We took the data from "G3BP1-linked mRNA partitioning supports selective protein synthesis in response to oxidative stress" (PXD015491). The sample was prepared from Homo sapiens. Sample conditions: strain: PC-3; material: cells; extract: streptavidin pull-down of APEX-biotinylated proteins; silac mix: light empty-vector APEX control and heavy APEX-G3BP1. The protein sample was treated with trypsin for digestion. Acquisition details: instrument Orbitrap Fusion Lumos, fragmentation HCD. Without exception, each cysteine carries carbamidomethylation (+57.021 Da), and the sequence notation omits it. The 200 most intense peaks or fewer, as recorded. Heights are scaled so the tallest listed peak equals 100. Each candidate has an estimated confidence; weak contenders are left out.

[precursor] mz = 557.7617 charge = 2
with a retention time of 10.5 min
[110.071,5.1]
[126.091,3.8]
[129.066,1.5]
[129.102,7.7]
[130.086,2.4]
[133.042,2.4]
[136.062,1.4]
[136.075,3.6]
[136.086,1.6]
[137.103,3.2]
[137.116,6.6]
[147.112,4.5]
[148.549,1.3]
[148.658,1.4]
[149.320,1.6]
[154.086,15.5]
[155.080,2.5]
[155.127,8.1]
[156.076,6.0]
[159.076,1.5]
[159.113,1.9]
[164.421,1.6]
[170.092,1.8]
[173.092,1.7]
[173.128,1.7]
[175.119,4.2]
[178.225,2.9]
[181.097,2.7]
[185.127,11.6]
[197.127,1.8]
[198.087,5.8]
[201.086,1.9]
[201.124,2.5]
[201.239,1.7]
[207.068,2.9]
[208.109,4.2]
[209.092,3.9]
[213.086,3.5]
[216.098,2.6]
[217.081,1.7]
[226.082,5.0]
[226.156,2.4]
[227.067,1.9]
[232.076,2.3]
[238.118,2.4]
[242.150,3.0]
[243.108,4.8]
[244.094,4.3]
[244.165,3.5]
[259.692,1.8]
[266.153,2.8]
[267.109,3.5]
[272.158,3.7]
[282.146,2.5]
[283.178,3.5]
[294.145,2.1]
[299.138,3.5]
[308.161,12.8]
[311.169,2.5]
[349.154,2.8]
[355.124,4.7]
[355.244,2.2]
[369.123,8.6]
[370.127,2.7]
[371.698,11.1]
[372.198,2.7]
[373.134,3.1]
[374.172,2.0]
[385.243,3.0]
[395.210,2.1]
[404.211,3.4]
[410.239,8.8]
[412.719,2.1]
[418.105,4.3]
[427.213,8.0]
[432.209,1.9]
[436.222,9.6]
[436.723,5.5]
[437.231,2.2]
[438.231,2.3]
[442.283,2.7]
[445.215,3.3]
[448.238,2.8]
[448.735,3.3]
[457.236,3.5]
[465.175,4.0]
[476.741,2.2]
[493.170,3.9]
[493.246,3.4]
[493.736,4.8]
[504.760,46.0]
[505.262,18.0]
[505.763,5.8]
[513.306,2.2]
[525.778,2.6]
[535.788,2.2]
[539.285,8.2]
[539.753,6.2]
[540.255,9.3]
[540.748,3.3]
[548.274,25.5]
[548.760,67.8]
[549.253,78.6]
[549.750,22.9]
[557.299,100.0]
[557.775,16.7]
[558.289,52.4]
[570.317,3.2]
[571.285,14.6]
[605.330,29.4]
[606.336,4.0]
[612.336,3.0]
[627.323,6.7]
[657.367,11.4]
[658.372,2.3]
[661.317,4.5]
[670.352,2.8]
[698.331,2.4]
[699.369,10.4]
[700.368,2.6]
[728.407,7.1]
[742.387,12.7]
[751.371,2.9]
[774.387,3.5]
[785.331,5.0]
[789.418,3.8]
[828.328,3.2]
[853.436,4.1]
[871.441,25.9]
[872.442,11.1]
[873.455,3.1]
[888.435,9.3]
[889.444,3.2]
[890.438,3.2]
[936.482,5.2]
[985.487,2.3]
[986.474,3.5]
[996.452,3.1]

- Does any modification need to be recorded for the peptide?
  Yes. Modification list: a heavy SILAC label on R9.

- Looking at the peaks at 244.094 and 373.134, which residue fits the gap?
  A gap of 129.040 fits glutamate (E), residue mass 129.043.

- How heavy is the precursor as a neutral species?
  The neutral mass is 1113.509 Da, from (m/z − 1.00728) × 2.

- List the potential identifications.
  QDEHGYISR[+10.0083]
Probability correct: 0.99

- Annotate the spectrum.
  549.253 -> parent-NH3++ | 548.760 -> parent-H2O++ | 605.330 -> y5 | 871.441 -> y7 | 549.750 -> parent-NH3++ M+1 | 742.387 -> y6 | 185.127 -> y1 | 371.698 -> y6++ | 872.442 -> y7 M+1 | 436.222 -> y7++ | 427.213 -> y7-H2O++ | 436.723 -> y7++ M+1 | 110.071 -> H immonium | 226.082 -> b2-H2O | 493.736 -> y8++ | 355.124 -> b3-H2O | 244.094 -> b2 | 853.436 -> y7-H2O | 606.336 -> y5 M+1 | 493.170 -> b4-NH3 | 272.158 -> y2 | 136.075 -> Y immonium | 986.474 -> y8 | 267.109 -> internal-EH | 373.134 -> b3 | 385.243 -> y3 | 372.198 -> y6++ M+1 | 216.098 -> a2 | 201.124 -> internal-IS | 227.067 -> b2-NH3 | 173.128 -> internal-IS-CO

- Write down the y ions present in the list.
  y1, y2, y3, y5, y6, y7 and y8.

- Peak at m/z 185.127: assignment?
  You are looking at y1 at m/z 185.127, which corresponds to the last residue (R), charge 1+.